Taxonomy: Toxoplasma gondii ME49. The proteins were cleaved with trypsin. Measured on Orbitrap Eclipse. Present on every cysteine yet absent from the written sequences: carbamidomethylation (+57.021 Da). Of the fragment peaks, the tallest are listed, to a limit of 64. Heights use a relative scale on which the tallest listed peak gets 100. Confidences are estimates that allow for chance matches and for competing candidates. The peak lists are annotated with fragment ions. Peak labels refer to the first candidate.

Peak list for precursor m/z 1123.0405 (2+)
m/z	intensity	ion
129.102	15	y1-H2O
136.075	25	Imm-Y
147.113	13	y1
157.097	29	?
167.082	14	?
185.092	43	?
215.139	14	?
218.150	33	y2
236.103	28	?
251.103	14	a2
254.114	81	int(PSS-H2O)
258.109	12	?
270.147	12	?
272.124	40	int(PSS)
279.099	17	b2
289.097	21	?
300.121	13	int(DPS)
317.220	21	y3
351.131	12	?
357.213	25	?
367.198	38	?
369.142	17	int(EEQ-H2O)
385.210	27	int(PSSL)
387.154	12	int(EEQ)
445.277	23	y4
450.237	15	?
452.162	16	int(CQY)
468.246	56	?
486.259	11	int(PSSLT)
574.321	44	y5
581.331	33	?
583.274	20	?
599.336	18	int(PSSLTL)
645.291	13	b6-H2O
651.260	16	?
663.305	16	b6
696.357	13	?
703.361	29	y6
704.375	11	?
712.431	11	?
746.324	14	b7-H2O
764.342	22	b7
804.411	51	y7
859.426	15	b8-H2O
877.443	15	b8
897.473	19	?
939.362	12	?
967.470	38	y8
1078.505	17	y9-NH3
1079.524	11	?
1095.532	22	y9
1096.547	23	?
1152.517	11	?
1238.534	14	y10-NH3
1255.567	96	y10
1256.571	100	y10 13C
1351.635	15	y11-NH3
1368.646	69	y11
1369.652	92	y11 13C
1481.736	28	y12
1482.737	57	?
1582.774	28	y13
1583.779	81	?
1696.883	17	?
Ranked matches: {"YDPSSLTLLCQYTEEQVAK": "99%"}
Calculated mass: 2244.0620 Da; Precursor mass error: +2.0 ppm; Matched intensity: 63%; Cleavages seen: 14 of 18; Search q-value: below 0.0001; Protein match: Eukaryotic translation initiation factor 3 subunit K (TGME49_262040, A0A125YTI0); Position in protein: 27-45; Organism: Toxoplasma gondii; Precursor neutral mass: 2244.066 Da; Order not shown by the fragments: Y1-D2, P3-L6